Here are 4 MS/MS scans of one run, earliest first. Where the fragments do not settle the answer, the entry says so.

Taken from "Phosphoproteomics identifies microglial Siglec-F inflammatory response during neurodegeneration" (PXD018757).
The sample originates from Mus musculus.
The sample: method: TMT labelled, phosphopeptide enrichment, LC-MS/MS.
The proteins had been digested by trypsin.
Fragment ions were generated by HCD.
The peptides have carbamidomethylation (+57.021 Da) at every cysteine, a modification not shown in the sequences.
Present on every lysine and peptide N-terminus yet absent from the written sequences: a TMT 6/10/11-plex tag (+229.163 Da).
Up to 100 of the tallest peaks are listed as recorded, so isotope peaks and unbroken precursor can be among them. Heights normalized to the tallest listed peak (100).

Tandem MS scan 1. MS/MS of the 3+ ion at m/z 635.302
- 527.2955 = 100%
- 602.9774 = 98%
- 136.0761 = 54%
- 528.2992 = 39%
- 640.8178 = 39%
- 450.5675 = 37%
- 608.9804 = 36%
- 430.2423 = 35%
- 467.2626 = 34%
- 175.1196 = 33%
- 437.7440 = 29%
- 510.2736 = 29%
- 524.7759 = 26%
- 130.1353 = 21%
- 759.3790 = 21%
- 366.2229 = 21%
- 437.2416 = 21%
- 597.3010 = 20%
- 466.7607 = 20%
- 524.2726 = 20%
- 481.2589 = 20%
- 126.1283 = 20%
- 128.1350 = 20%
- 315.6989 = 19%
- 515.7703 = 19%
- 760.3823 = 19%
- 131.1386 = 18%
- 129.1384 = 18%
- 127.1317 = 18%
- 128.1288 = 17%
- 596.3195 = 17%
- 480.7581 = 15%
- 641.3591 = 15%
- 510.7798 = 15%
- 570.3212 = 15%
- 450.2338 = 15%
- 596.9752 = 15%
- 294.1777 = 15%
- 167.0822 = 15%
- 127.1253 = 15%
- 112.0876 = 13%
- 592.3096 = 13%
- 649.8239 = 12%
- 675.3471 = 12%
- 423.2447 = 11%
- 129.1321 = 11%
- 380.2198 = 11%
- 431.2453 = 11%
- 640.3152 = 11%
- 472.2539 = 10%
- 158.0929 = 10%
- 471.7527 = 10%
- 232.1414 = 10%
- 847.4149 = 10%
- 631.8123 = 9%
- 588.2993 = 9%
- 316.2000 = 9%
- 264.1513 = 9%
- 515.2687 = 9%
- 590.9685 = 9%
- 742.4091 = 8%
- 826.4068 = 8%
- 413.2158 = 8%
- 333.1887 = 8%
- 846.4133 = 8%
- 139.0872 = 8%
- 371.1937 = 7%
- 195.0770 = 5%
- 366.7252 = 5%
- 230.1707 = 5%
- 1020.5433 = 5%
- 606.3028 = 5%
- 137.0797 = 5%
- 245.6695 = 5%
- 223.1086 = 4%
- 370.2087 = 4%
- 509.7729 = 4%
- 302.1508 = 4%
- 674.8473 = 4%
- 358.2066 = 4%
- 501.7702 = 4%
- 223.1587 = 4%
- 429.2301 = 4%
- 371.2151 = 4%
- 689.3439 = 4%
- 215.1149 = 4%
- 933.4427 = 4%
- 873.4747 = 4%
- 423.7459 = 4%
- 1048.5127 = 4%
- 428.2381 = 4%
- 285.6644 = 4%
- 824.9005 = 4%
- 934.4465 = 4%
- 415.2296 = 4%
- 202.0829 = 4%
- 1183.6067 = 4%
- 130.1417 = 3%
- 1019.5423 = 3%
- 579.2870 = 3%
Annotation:
mz,ion
527.2955,y5
136.0761,immonium Y
528.2992,y5 M+1
430.2423,y4
175.1196,y1
510.2736,y5-NH3
524.7759,b8²⁺ M+1
130.1353,reporter ion
759.3790,y7-H3PO4
437.2416,b6²⁺
524.2726,b8²⁺
126.1283,reporter ion
128.1350,reporter ion
760.3823,y7-H3PO4 M+1
131.1386,reporter ion
129.1384,reporter ion
127.1317,reporter ion
128.1288,reporter ion
596.3195,y6-H3PO4
480.7581,b7²⁺
641.3591,b4-NH3
570.3212,b3-NH3
294.1777,b3²⁺
127.1253,reporter ion
112.0876,immonium R-NH3
129.1321,reporter ion
380.2198,b5²⁺
431.2453,y4 M+1
640.3152,b10-H3PO4²⁺
472.2539,b7-H2O²⁺ M+1
158.0929,y1-NH3
471.7527,b7-H2O²⁺
232.1414,y2
264.1513,y5²⁺
515.2687,b8-H2O²⁺
742.4091,b5-NH3
413.2158,y4-NH3
333.1887,y3
846.4133,y8-H3PO4
230.1707,whole tag
137.0797,immonium Y M+1
215.1149,y2-NH3
933.4427,y9-H3PO4
873.4747,b6
428.2381,b6-H2O²⁺
285.6644,b3-NH3²⁺
934.4465,y9-H3PO4 M+1
202.0829,internal SN
130.1417,reporter ion
Sequences that fit: {"RSNATNSSYS[+79.9663]PPTGR": "toss-up", "RSNATNSS[+79.9663]YSPPTGR": "long shot", "RSNATNS[+79.9663]SYSPPTGR": "long shot"}
The fragments leave the site open.

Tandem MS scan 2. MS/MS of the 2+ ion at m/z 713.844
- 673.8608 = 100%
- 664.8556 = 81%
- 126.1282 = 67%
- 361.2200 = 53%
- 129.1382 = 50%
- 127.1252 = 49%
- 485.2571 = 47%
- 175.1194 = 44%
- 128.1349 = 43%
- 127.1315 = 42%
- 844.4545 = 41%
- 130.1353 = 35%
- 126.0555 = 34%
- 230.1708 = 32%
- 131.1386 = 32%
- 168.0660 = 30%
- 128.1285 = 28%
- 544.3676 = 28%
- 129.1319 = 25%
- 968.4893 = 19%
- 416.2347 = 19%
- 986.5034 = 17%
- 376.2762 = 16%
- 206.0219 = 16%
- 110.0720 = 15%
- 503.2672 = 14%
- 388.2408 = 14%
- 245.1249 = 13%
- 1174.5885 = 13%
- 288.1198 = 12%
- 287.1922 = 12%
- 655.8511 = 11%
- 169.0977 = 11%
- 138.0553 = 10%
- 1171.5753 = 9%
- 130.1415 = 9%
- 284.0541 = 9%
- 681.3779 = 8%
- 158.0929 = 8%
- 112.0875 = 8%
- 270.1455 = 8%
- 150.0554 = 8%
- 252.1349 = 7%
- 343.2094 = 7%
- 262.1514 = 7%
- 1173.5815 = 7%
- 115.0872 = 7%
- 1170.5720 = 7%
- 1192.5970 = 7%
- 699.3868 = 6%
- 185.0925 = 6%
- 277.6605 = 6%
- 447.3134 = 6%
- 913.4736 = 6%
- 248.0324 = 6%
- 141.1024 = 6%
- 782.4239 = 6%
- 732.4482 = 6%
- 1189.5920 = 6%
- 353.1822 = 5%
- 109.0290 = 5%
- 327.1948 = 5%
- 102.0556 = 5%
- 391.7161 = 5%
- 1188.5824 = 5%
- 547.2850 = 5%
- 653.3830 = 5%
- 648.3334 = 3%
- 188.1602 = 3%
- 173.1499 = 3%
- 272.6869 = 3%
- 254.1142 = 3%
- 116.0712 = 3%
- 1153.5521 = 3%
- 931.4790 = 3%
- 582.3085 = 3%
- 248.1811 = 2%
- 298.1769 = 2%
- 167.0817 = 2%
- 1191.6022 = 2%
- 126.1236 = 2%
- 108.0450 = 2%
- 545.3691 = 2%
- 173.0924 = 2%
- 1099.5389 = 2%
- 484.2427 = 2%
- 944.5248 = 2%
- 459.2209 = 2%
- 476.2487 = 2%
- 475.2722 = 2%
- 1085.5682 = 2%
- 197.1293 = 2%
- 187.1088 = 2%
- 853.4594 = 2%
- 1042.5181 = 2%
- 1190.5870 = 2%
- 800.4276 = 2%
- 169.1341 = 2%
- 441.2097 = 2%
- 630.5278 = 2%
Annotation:
mz,ion
664.8556,p-H3PO4²⁺
126.1282,reporter ion
361.2200,y3
129.1382,reporter ion
127.1252,reporter ion
485.2571,b3-H3PO4
175.1194,y1
128.1349,reporter ion
127.1315,reporter ion
844.4545,y8
130.1353,reporter ion
230.1708,whole tag
131.1386,reporter ion
128.1285,reporter ion
129.1319,reporter ion
968.4893,b8-H3PO4
416.2347,b2
388.2408,a2
245.1249,y2-NH3
288.1198,internal TAD
287.1922,b1
169.0977,internal VS-H2O
130.1415,reporter ion
681.3779,b5-H3PO4
158.0929,y1-NH3
112.0875,immonium R-NH3
343.2094,y3-H2O
262.1514,y2
913.4736,y9-H3PO4
782.4239,b6-H3PO4
102.0556,immonium E
547.2850,y5
648.3334,y6
582.3085,b4-H3PO4
298.1769,internal PVT
126.1236,reporter ion
173.0924,internal TA
484.2427,internal PVTAD
459.2209,y4-NH3
476.2487,y4
197.1293,internal PV
187.1088,internal VS
853.4594,b7-H3PO4
1042.5181,y10-H3PO4
169.1341,internal PV-CO
Sequences that fit: {"GES[+79.9663]PVTADVSR": "near certain"}
Order not shown by the fragments: P4-V5

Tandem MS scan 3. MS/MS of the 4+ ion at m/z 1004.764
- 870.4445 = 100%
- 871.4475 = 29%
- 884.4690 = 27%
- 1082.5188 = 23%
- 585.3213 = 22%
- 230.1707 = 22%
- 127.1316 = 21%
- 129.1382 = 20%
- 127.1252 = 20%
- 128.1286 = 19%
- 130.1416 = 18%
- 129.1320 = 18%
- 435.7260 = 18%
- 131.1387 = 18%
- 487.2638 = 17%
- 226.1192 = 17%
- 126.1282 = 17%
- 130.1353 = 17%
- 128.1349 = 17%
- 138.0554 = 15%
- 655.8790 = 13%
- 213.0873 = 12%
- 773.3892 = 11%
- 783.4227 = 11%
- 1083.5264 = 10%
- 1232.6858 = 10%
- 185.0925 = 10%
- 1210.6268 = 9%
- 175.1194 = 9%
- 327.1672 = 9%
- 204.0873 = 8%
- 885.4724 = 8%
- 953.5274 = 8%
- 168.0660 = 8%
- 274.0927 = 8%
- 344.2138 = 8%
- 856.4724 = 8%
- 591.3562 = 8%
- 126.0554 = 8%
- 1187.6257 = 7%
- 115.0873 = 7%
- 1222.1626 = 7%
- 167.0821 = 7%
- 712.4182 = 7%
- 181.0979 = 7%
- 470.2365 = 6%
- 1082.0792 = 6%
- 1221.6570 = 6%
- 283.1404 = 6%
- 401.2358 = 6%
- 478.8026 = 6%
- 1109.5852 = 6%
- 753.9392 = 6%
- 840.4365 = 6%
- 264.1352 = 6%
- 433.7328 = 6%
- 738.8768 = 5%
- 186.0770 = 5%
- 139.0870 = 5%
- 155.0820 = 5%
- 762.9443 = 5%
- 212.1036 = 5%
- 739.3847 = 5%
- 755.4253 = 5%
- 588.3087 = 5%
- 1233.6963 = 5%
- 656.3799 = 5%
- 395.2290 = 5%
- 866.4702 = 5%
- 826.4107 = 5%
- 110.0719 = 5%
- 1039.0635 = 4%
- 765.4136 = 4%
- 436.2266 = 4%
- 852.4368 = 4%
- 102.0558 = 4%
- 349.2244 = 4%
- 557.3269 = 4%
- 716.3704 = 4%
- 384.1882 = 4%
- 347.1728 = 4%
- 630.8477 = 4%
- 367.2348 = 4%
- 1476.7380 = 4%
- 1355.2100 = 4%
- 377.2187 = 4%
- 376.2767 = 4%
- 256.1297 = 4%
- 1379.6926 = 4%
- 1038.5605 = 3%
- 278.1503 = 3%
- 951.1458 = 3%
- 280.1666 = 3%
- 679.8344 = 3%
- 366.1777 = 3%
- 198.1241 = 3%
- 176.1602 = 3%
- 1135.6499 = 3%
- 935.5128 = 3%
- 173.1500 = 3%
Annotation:
mz,ion
870.4445,y10
871.4475,y10 M+1
884.4690,b7
1082.5188,y12
585.3213,b4
230.1707,whole tag
127.1316,reporter ion
129.1382,reporter ion
127.1252,reporter ion
128.1286,reporter ion
130.1416,reporter ion
129.1320,reporter ion
435.7260,y10²⁺
131.1387,reporter ion
487.2638,y5
226.1192,internal PQ
126.1282,reporter ion
130.1353,reporter ion
128.1349,reporter ion
213.0873,internal PD
773.3892,y9
783.4227,b6
1083.5264,y12 M+1
185.0925,internal PS
1210.6268,b10
175.1194,y1
327.1672,internal TPQ
885.4724,b7 M+1
344.2138,b1
856.4724,a7
1222.1626,b20-H3PO4²⁺ M+1
167.0821,internal PS-H2O
712.4182,internal PQKE
470.2365,y5-NH3
1082.0792,b17²⁺
1221.6570,b20-H3PO4²⁺
283.1404,internal GPQ
401.2358,b2
1109.5852,b9
738.8768,y16²⁺
155.0820,internal GP
212.1036,internal PGG
739.3847,y16²⁺ M+1
755.4253,a6
588.3087,y6
395.2290,internal PPTV
1039.0635,b16²⁺ M+1
765.4136,b6-H2O
436.2266,y10²⁺ M+1
852.4368,y23³⁺
102.0558,immonium E
557.3269,a4
716.3704,y8
384.1882,internal QTPG
1476.7380,y16
256.1297,internal TPG
1379.6926,y15
1038.5605,b16²⁺
198.1241,internal PQ-CO
Sequences that fit: {"NGPSPTTPQTPGPQKESPLS[+79.9663]PPTVPDPGGATPGSAR": "likely", "NGPSPTTPQTPGPQKES[+79.9663]PLSPPTVPDPGGATPGSAR": "long shot"}
The fragments leave the site open.

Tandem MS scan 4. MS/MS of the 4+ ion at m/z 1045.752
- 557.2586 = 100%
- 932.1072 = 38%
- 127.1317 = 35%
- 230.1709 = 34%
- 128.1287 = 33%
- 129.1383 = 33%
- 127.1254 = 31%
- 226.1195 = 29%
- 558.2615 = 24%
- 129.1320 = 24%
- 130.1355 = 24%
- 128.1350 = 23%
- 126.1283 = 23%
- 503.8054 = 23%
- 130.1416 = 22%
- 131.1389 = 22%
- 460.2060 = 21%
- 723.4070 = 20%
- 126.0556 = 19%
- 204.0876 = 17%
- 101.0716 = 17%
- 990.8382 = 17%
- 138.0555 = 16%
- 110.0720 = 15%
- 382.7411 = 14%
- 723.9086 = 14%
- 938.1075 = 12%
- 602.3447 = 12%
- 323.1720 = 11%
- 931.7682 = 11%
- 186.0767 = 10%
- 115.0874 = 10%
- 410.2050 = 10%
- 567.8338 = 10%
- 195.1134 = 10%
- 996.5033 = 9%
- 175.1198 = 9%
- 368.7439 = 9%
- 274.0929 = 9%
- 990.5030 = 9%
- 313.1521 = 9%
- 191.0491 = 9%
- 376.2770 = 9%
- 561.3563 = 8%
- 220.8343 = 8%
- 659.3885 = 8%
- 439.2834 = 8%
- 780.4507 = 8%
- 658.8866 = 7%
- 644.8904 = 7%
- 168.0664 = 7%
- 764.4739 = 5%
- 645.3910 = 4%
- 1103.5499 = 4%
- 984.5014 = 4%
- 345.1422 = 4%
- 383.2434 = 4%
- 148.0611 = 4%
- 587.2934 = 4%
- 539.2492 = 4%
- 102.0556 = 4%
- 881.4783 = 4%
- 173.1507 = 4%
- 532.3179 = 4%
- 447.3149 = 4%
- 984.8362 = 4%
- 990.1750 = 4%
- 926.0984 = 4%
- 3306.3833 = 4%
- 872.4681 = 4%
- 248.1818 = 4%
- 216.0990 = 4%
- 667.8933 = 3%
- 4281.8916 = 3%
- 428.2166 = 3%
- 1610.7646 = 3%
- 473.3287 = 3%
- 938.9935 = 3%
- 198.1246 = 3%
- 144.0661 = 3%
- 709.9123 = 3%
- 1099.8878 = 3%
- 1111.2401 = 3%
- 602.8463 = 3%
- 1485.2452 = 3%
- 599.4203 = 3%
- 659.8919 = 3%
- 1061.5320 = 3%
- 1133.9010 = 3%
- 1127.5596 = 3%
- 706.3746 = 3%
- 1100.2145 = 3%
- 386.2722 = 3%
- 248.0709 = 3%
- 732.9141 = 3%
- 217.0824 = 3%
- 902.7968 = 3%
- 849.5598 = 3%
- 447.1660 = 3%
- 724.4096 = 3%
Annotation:
mz,ion
557.2586,y5
127.1317,reporter ion
230.1709,whole tag
128.1287,reporter ion
129.1383,reporter ion
127.1254,reporter ion
558.2615,y5 M+1
129.1320,reporter ion
130.1355,reporter ion
128.1350,reporter ion
126.1283,reporter ion
503.8054,b6²⁺
130.1416,reporter ion
131.1389,reporter ion
460.2060,y4
723.4070,b11-H3PO4²⁺
101.0716,immonium Q
110.0720,immonium H
382.7411,b4²⁺
723.9086,b11-H3PO4²⁺ M+1
602.3447,b9-H3PO4²⁺
323.1720,internal QPP
410.2050,internal PPQS
567.8338,b8²⁺
313.1521,internal PQS
659.3885,b10-H3PO4²⁺ M+1
439.2834,b5²⁺
658.8866,b10-H3PO4²⁺
764.4739,b4
345.1422,y3-H2O
383.2434,b4²⁺ M+1
148.0611,y1
539.2492,y5-H2O
102.0556,immonium E
532.3179,b7²⁺
602.8463,b9-H3PO4²⁺ M+1
599.4203,a3
659.8919,b10-H3PO4²⁺ M+2
386.2722,b1
217.0824,y2-H2O
724.4096,b11-H3PO4²⁺ M+2
Sequences that fit: {"RQLHIEGAS[+79.9663]LELSDDDTESKTSDVNDTQPPQSE": "very likely"}
Order not shown by the fragments: Q2-H4, S9-Q28, P30-S32